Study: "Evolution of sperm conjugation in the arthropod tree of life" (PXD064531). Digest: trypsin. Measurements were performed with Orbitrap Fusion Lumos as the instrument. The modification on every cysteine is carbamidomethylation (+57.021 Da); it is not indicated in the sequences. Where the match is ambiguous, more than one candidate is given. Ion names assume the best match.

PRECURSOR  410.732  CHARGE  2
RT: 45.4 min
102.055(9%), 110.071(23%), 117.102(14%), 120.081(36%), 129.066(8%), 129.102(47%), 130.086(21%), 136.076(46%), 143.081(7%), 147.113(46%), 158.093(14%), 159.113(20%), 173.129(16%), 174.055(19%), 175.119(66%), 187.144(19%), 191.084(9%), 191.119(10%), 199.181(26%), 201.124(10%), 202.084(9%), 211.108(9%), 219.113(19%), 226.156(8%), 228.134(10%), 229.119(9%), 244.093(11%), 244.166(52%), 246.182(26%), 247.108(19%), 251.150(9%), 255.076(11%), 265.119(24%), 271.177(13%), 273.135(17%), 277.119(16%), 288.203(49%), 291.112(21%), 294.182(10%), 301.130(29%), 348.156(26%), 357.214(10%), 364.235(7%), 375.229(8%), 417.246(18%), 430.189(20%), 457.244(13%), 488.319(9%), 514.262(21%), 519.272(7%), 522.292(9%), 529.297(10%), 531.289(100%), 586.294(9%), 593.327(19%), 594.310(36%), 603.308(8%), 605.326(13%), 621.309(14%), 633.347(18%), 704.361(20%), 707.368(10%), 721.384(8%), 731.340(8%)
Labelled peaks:
102.06 Imm-E
120.08 Imm-F
129.10 y1-H2O
130.09 y1-NH3
147.11 y1
211.11 b2-NH3
228.13 b2
246.18 y2
271.18 a3
357.21 y3-H2O
522.29 y4
593.33 y5
704.36 y6-NH3
721.38 y6
Proposed sequence: VQAFEVK
Probability correct: 99%
Competing matches: none in contention
Matched intensity: 23% | Measured neutral mass: 819.449 Da | Order not shown by the fragments: F4-E5